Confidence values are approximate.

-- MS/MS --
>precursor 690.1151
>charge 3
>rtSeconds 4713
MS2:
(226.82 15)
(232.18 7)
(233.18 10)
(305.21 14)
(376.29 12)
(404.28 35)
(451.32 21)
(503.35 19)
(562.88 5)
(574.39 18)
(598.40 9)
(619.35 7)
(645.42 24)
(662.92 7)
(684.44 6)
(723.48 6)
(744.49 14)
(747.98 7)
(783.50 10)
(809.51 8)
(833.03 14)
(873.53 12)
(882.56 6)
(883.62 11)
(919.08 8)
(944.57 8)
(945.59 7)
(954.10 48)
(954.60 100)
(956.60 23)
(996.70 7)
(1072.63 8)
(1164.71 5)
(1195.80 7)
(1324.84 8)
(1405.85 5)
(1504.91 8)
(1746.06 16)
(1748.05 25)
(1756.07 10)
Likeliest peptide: [TMTpro]-VVAAVEAQLK[TMTpro]K[TMTpro]
Assignment confidence: 0.99
Calculated monoisotopic mass: 2067.3237 Da
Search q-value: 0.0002
Precursor neutral mass: 2067.323 Da
Matched peaks: 451.32 (y1), 883.62 (y2), 996.70 (y3), 562.88 (y4++), 1195.80 (y5), 598.40 (y5++), 1324.84 (y6), 662.92 (y6++), 747.98 (y8++), 783.50 (y9++), 833.03 (y10++), 404.28 (b1), 503.35 (b2), 574.39 (b3), 645.42 (b4), 744.49 (b5), 873.53 (b6), 944.57 (b7), 1072.63 (b8), 809.51 (b10++), 376.29 (a1), 684.44 (prec-NH3+++), 305.21 (intact tag)

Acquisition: Proteolysis was carried out with trypsin. The mass spectrometer was Orbitrap Fusion Lumos.